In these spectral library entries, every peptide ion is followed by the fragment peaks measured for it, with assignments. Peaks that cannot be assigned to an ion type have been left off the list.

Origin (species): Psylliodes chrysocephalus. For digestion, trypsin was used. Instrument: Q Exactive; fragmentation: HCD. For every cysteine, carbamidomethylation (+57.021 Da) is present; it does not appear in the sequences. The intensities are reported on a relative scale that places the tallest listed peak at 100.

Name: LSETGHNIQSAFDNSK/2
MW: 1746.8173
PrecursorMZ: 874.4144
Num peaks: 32
129.102 21 y1-H2O
147.113 25 y1
234.144 41 y2
312.154 12 b3-H2O
331.160 15 y3-NH3
348.187 67 y3
446.185 15 y4-NH3
463.213 44 y4
610.283 41 y5
625.294 37 b6
630.802 40 y11^2
659.311 23 y12^2
681.315 18 y6
709.834 39 y13^2
739.334 39 b7
765.846 18 y14-NH3^2
768.351 48 y7
774.358 19 y14^2
817.873 37 y15^2
824.420 12 a8
852.421 38 b8
865.409 74 precursor-H2O^2
865.907 100 precursor-NH3^2
879.376 21 y8-NH3
896.409 36 y8
980.485 31 b9
1009.485 28 y9
1123.540 46 y10
1260.588 16 y11
1317.610 22 y12
1400.640 27 b13
1401.626 12 y13-NH3
Match probability: 0.99

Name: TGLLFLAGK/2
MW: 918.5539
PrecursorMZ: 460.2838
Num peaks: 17
74.061 9 a1
86.097 100 imm. L/I
120.081 19 imm. F
129.102 6 y1-H2O
131.081 5 a2
143.117 5 GL-CO internal
147.113 8 y1
159.077 11 b2
171.113 7 GL internal
204.134 5 y2
233.165 7 LF-CO internal
261.160 7 LF internal
272.159 10 b3
275.171 8 y3
388.256 6 y4
535.325 12 y5
648.407 9 y6
Match probability: 0.99

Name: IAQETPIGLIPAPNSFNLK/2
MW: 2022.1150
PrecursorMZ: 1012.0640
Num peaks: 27
185.129 5 b2
200.103 7 AQ internal
258.109 10 QE internal
268.165 5 PIG internal
313.187 11 b3
329.145 6 AQE internal
341.146 6 QET-H2O internal
359.156 9 QET internal
381.249 11 PIGL internal
430.194 7 AQET internal
442.229 7 b4
494.335 11 PIGLI internal
515.285 4 a5
525.268 10 b5-H2O
543.280 10 b5
640.336 5 b6
810.437 5 b8
819.437 28 y7
890.477 4 y8
923.521 9 b9
987.526 100 y9
1036.607 4 b10
1100.609 21 y10
1213.702 5 y11
1270.715 19 y12
1480.853 49 y14
1581.892 5 y15
Match probability: 0.99